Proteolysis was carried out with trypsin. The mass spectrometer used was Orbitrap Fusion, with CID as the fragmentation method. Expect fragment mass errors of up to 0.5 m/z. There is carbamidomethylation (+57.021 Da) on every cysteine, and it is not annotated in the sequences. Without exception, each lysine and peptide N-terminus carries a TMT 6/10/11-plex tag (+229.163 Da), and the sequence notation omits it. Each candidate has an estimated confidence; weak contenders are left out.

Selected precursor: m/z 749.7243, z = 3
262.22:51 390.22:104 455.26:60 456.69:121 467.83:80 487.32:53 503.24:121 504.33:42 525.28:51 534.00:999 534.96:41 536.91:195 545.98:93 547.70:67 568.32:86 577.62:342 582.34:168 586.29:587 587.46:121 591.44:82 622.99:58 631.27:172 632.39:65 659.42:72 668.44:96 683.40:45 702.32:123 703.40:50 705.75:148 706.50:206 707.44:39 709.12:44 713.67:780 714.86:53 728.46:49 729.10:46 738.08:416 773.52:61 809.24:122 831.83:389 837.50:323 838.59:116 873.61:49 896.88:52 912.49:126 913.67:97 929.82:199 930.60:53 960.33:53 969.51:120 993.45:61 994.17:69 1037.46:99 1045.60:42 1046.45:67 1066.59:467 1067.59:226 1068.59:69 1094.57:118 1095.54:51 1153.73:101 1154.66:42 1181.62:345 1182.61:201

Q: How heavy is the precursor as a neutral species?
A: Mass (neutral) 2246.151 Da, computed as (m/z − 1.00728) × 3.

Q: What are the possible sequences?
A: PQMPPGPCSPGPLAQLQSR
Probability: 99%
Other possibilities: none in contention

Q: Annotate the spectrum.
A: 262.22 [y2+], 390.22 [y3+], 455.26 [b2+], 456.69 [y8++], 503.24 [y4+], 504.33 [y4+ M+1], 534.00 [y10++], 568.32 [b3-H2O+ or y11-H2O++], 577.62 [y11++], 582.34 [b9-H2O++], 586.29 [b3+], 587.46 [b3+ M+1], 591.44 [b9++], 631.27 [y5+], 632.39 [y5+ M+1], 659.42 [b11-H2O++], 668.44 [b11++], 683.40 [b4+], 702.32 [y6+], 703.40 [y6+ M+1], 705.75 [y13++], 773.52 [b13++], 809.24 [b14++], 831.83 [y16++], 837.50 [b6+], 838.59 [b6+ M+1], 896.88 [y17++], 912.49 [y8+], 929.82 [b16++], 969.51 [y9+], 993.45 [b17++], 1037.46 [b18++], 1066.59 [y10+], 1067.59 [y10+ M+1], 1094.57 [b8+], 1095.54 [b8+ M+1], 1153.73 [y11+], 1154.66 [y11+ M+1], 1181.62 [b9+], 1182.61 [b9+ M+1]

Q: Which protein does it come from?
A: Coiled-coil and C2 domain-containing protein 1A (CC2D1A, Q6P1N0), residues 245 to 263.

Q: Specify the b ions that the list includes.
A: b2, b3, b4, b6, b8, b9, b11, b13, b14, b16, b17 and b18.